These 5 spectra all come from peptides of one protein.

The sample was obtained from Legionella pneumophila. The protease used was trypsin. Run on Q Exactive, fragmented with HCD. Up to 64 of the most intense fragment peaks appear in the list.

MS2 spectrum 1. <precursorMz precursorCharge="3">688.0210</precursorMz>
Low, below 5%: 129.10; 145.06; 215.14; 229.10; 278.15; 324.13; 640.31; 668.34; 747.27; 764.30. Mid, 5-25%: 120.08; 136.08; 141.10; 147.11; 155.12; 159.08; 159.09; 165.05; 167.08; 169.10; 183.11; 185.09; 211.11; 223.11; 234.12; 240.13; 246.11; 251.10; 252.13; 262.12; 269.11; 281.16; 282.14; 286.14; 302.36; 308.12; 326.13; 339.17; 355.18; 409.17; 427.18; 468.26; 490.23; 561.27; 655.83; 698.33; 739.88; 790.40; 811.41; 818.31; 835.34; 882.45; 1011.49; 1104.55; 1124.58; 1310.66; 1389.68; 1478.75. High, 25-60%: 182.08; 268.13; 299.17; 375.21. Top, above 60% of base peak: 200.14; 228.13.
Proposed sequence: NLAPSTPAWLEAIHADPMK (99%)
Peaks accounted for: 147.11 = y1 | 278.15 = y2 | 375.21 = y3 | 490.23 = y4 | 561.27 = y5 | 698.33 = y6 | 811.41 = y7 | 882.45 = y8 | 1011.49 = y9 | 1124.58 = y10 | 1310.66 = y11 | 655.83 = y11 2+ | 1478.75 = y13 | 739.88 = y13 2+ | 790.40 = y14 2+ | 228.13 = b2 | 299.17 = b3 | 129.10 = y1-H2O | 211.11 = b2-NH3 | 281.16 = b3-H2O | 282.14 = b3-NH3 | 200.14 = a2 | 141.10 = AP-CO internal | 167.08 = PS-H2O internal | 169.10 = AP internal | 185.09 = PS internal | 229.10 = PM internal | 268.13 = PST-H2O internal | 286.14 = PST internal | 324.13 = HAD internal | 355.18 = PAW internal | 468.26 = PAWL internal | 640.31 = PSTPAW internal | 668.34 = PAWLEA internal | 159.09 = Imm-W

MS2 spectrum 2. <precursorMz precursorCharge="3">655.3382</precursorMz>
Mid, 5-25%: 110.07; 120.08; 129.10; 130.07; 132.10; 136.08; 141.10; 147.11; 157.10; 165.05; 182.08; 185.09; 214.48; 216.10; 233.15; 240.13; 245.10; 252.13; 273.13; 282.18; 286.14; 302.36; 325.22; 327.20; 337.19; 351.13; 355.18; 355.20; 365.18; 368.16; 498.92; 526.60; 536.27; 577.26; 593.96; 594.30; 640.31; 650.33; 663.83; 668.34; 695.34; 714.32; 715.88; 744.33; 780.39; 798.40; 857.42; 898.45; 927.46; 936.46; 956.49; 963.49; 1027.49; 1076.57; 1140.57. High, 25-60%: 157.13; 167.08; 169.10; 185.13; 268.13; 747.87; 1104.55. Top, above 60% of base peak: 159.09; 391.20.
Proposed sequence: LAPSTPAWLEAIHADPM[Oxidation]K (99%)
Peaks accounted for: 147.11 = y1 | 391.20 = y3 | 577.26 = y5 | 714.32 = y6 | 898.45 = y8 | 1027.49 = y9 | 1140.57 = y10 | 663.83 = y11 2+ | 747.87 = y13 2+ | 798.40 = y14 2+ | 593.96 = y16 3+ | 185.13 = b2 | 282.18 = b3 | 129.10 = y1-H2O | 327.20 = y3-CH4SO | 650.33 = y6-CH4SO | 963.49 = y9-CH4SO | 1076.57 = y10-CH4SO | 715.88 = y13-CH4SO 2+ | 157.13 = a2 | 268.13 = PST-H2O internal | 286.14 = PST internal | 355.18 = PAW internal | 640.31 = PSTPAW internal | 668.34 = PAWLEA internal | 110.07 = Imm-H | 159.09 = Imm-W | 594.30 = y16 3+ isotope

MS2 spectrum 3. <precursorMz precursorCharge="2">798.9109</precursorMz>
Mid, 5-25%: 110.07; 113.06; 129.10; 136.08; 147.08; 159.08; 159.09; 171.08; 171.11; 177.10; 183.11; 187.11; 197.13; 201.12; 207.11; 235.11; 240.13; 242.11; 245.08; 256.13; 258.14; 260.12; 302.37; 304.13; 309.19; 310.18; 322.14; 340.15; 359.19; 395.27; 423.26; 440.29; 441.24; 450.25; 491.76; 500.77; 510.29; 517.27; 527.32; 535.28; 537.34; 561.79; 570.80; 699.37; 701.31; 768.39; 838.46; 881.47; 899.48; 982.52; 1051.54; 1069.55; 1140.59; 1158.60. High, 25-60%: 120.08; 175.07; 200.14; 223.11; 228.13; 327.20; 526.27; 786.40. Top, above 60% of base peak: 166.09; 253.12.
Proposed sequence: QVVLSGDSITSAVSSF (99%)
Peaks accounted for: 166.09 = y1 | 253.12 = y2 | 340.15 = y3 | 228.13 = b2 | 327.20 = b3 | 440.29 = b4 | 527.32 = b5 | 699.37 = b7 | 786.40 = b8 | 899.48 = b9 | 1158.60 = b12 | 235.11 = y2-H2O | 322.14 = y3-H2O | 309.19 = b3-H2O | 310.18 = b3-NH3 | 423.26 = b4-NH3 | 510.29 = b5-NH3 | 768.39 = b8-H2O | 881.47 = b9-H2O | 982.52 = b10-H2O | 1069.55 = b11-H2O | 1140.59 = b12-H2O | 200.14 = a2 | 147.08 = SS-CO internal | 159.08 = SA internal | 171.11 = AV internal | 175.07 = SS internal | 183.11 = LS-H2O internal | 187.11 = VS internal | 201.12 = LS internal | 240.13 = LSG-H2O internal | 242.11 = TSA-H2O internal | 258.14 = LSG internal | 260.12 = TSA internal | 359.19 = TSAV internal | 120.08 = Imm-F

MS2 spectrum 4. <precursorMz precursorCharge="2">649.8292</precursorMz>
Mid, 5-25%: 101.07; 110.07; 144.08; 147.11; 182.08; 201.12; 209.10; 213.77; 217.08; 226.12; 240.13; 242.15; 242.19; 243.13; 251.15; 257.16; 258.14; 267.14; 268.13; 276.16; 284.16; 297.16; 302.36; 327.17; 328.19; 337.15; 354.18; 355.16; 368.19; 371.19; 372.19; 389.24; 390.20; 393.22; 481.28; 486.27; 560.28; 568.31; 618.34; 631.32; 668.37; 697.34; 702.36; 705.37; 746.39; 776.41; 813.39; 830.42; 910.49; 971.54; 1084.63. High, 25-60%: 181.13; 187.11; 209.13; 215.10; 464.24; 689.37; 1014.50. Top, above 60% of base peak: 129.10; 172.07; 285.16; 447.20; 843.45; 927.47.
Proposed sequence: NGLSPQAAIHAGY (99%)
Peaks accounted for: 182.08 = y1 | 447.20 = y4 | 560.28 = y5 | 631.32 = y6 | 702.36 = y7 | 830.42 = y8 | 927.47 = y9 | 464.24 = y9 2+ | 1014.50 = y10 | 172.07 = b2 | 285.16 = b3 | 372.19 = b4 | 813.39 = y8-NH3 | 267.14 = b3-H2O | 268.13 = b3-NH3 | 354.18 = b4-H2O | 355.16 = b4-NH3 | 144.08 = a2 | 257.16 = a3 | 201.12 = LS internal | 209.10 = HA internal | 226.12 = PQ internal | 240.13 = GLS-H2O internal | 251.15 = IH internal | 258.14 = GLS internal | 297.16 = PQA internal | 368.19 = PQAA internal | 393.22 = AAIH internal | 481.28 = PQAAI internal | 618.34 = PQAAIH internal | 101.07 = Imm-Q | 110.07 = Imm-H

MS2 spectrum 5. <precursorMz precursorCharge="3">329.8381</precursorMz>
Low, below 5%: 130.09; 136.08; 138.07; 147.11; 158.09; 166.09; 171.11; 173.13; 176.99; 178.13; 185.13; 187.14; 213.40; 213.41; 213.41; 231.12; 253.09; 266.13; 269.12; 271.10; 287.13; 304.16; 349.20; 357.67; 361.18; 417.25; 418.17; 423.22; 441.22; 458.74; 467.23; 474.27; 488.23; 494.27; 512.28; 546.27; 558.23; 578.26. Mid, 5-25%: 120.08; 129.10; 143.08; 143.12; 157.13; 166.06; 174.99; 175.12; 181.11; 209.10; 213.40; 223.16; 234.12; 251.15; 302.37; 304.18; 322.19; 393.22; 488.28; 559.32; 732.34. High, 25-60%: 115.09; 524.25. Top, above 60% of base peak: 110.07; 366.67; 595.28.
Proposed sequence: AAIHAGYER (99%)
Peaks accounted for: 175.12 = y1 | 304.16 = y2 | 467.23 = y3 | 524.25 = y4 | 595.28 = y5 | 732.34 = y6 | 366.67 = y6 2+ | 423.22 = y7 2+ | 458.74 = y8 2+ | 143.08 = b2 | 393.22 = b4 | 158.09 = y1-NH3 | 287.13 = y2-NH3 | 578.26 = y5-NH3 | 357.67 = y6-H2O 2+ | 115.09 = a2 | 157.13 = AI-CO internal | 181.11 = HA-CO internal | 185.13 = AI internal | 209.10 = HA internal | 223.16 = IH-CO internal | 251.15 = IH internal | 266.13 = HAG internal | 322.19 = AIH internal | 110.07 = Imm-H | 136.08 = Imm-Y

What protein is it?
Protein translocase subunit SecD (secD, A0A128WSD9).

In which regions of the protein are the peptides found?
NLAPSTPAWLEAIHADPMK (103-121), LAPSTPAWLEAIHADPMK (104-121), QVVLSGDSITSAVSSF (318-333), NGLSPQAAIHAGY (535-547), AAIHAGYER (541-549).

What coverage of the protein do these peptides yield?
The covered part amounts to 50 of 618 residues (8%).